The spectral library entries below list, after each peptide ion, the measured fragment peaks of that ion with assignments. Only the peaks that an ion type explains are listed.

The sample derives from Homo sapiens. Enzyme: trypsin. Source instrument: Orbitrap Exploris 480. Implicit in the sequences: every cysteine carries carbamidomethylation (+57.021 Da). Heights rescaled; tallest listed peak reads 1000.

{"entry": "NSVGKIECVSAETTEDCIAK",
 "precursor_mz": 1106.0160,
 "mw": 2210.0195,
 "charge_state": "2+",
 "productMz": [129.102, 147.113, 218.150, 283.141, 331.234, 458.272, 486.267, 491.265, 599.353, 606.290, 710.383, 728.395, 735.332, 836.382, 870.412, 888.424, 937.429, 987.490, 1048.465, 1066.473, 1074.516, 1137.510, 1206.529, 1224.541, 1323.611, 1465.622, 1483.640, 1594.669, 1612.682, 1707.746, 1725.768],
 "i": [60, 76, 143, 65, 62, 141, 706, 279, 288, 227, 54, 126, 131, 201, 37, 105, 303, 118, 47, 272, 70, 340, 68, 1000, 323, 62, 528, 169, 894, 41, 539],
 "label": ["y1-H2O", "y1", "y2", "b3-H2O", "y3", "a5", "b5", "y4", "b6", "y5", "b7-H2O", "b7", "y6", "y7", "b8-H2O", "b8", "y8", "b9", "y9-H2O", "y9", "b10", "y10", "y11-H2O", "y11", "y12", "y13-H2O", "y13", "y14-H2O", "y14", "y15-H2O", "y15"]}
Match confidence: almost certain

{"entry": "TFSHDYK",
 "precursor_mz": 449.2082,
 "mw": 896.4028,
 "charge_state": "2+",
 "productMz": [110.072, 120.081, 129.101, 130.084, 136.076, 147.113, 221.129, 253.093, 281.635, 310.176, 322.115, 325.152, 336.153, 340.126, 372.167, 398.686, 425.204, 487.194, 503.190, 562.263, 588.241, 649.295, 796.363],
 "i": [257, 272, 405, 105, 167, 307, 1000, 148, 33, 349, 79, 56, 22, 423, 39, 74, 178, 103, 81, 124, 113, 561, 147],
 "label": ["imm. H", "imm. F", "y1-H2O", "y1-NH3", "imm. Y", "y1", "a2", "internal HD", "y4^2+", "y2", "internal SHD-H2O", "y5^2+", "b3", "internal SHD", "internal FSH", "y6^2+", "y3", "internal FSHD", "internal SHDY", "y4", "b5", "y5", "y6"]}
Match confidence: almost certain

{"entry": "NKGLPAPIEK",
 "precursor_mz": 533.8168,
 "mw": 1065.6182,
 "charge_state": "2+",
 "productMz": [130.085, 147.113, 258.145, 276.156, 282.180, 413.251, 468.283, 486.292, 557.330, 581.341, 654.382, 767.460, 791.476],
 "i": [594, 1000, 884, 345, 105, 389, 220, 512, 99, 702, 974, 174, 100],
 "label": ["y1-NH3", "y1", "y2-H2O", "y2", "internal LPA", "b4", "y4-H2O", "y4", "y5", "b6", "y6", "y7", "b8"]}
Match confidence: almost certain